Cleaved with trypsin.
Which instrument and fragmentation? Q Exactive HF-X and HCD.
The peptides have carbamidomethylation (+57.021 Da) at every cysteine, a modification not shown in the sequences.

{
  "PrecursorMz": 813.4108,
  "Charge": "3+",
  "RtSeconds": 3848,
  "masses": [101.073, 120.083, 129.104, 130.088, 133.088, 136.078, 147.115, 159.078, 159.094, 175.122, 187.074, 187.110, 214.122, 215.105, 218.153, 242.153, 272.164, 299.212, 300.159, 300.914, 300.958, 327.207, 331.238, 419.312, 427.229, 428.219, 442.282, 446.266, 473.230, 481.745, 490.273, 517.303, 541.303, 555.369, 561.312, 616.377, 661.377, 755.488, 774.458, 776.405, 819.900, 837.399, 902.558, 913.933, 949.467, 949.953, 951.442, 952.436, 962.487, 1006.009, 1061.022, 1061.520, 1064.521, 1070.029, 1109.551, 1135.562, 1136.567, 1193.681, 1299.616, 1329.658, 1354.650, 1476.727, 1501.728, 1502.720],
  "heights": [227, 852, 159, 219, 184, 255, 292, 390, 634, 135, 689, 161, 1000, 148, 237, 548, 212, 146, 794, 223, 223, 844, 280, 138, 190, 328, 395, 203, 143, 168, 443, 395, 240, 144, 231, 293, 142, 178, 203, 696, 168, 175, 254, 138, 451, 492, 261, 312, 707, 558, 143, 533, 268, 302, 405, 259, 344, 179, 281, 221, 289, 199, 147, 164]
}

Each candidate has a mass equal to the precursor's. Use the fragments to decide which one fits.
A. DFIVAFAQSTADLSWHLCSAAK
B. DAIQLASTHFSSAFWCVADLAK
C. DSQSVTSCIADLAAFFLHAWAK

Pick B, DAIQLASTHFSSAFWCVADLAK. Matched b and y ions stand at 2 for A, 23 for B and 2 for C.

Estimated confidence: 0.99
Peak assignments:
mz,ion
147.115,y1+
218.153,y2+
331.238,y3+
446.266,y4+
517.303,y5+
616.377,y6+
776.405,y7+
962.487,y8+
481.745,y8++
1109.551,y9+
1354.650,y12+
1501.728,y13+
819.900,y14++
913.933,y16++
949.467,y17++
1006.009,y18++
1070.029,y19++
187.074,b2+
300.159,b3+
428.219,b4+
541.303,b5+
1329.658,b13+
1476.727,b14+
129.104,y1-H2O+
130.088,y1-NH3+
473.230,y8-NH3++
1061.022,y19-H2O++
1061.520,y19-NH3++
159.078,a2+
272.164,a3+
242.153,int(IQ)
101.073,Imm-Q
120.083,Imm-F
159.094,Imm-W
1502.720,y13+ 13C